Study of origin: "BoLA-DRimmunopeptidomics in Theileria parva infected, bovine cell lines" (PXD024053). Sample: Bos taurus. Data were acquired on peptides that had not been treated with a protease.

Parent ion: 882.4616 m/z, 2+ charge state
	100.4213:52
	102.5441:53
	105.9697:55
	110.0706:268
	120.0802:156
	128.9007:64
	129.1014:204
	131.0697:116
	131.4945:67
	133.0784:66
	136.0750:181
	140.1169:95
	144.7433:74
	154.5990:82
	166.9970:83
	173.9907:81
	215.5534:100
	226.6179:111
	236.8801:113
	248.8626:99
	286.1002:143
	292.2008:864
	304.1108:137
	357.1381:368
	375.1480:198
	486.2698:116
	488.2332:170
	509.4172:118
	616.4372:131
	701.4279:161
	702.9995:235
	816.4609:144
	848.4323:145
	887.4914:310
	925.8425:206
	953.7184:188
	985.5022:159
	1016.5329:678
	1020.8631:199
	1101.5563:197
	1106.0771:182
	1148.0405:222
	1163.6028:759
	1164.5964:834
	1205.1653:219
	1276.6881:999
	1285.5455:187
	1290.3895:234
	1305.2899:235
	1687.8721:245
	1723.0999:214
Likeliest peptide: DSTALLFEADITALRQ
Est. probability: 0.99
Modified residues: none; Mass error: -0.8 ppm; Matched intensity: 45%; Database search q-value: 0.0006; Protein: Nuclear receptor coactivator 4 (NCOA4, A0A3Q1M777); Organism: Bos taurus; Measured neutral mass: 1762.909 Da; Stretches of unproven order: D1-T3, I11-Q16
Assigned peaks: 701.4279 is y6+ | 816.4609 is y7+ | 887.4914 is y8+ | 1016.5329 is y9+ | 1163.6028 is y10+ | 1276.6881 is y11+ | 304.1108 is b3+ | 375.1480 is b4+ | 488.2332 is b5+ | 286.1002 is b3-H2O+ | 357.1381 is b4-H2O+ | 120.0802 is Imm-F | 1164.5964 is y10+ isotope